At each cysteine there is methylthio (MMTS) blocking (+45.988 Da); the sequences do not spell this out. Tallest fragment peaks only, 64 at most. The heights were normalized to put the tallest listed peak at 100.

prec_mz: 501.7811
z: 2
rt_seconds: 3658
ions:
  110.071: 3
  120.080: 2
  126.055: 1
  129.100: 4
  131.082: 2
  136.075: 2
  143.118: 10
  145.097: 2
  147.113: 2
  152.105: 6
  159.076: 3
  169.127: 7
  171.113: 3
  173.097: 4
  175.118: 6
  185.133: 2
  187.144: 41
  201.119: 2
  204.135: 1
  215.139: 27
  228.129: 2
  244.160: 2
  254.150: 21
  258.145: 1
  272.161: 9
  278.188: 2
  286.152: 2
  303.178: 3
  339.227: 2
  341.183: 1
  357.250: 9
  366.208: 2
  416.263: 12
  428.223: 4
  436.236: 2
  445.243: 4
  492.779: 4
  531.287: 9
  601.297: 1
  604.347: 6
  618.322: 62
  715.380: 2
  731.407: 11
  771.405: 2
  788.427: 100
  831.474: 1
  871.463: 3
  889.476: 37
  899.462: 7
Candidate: LTGISDLQR
Confidence in the match: 0.99
Calculated mass: 1001.5506 Da | Neutral mass: 1001.548 Da | Residues the ladder does not order: none
Peak labels: y1 (175.12), y2 (303.18), y3 (416.26), y4 (531.29), y5 (618.32), y6 (731.41), y6++ (366.21), y7 (788.43), y8 (889.48), y8++ (445.24), b2 (215.14), b3 (272.16), y2-NH3 (286.15), y5-NH3 (601.30), y7-NH3 (771.41), y8-H2O (871.46), y8-H2O++ (436.24), b3-H2O (254.15), a2 (187.14), parent-H2O++ (492.78), internal-TG-CO (131.08), internal-GI-CO (143.12), internal-TG (159.08), internal-GI (171.11), internal-GIS (258.15)

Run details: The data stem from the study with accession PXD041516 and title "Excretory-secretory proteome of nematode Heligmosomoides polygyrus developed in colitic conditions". Organism(s): Heligmosomoides polygyrus bakeri. Sample conditions: material: excretory-secretory products; time: L4 stage (6 days post infection). Proteins were subjected to digestion with trypsin. Spectra were acquired on LTQ Orbitrap Elite.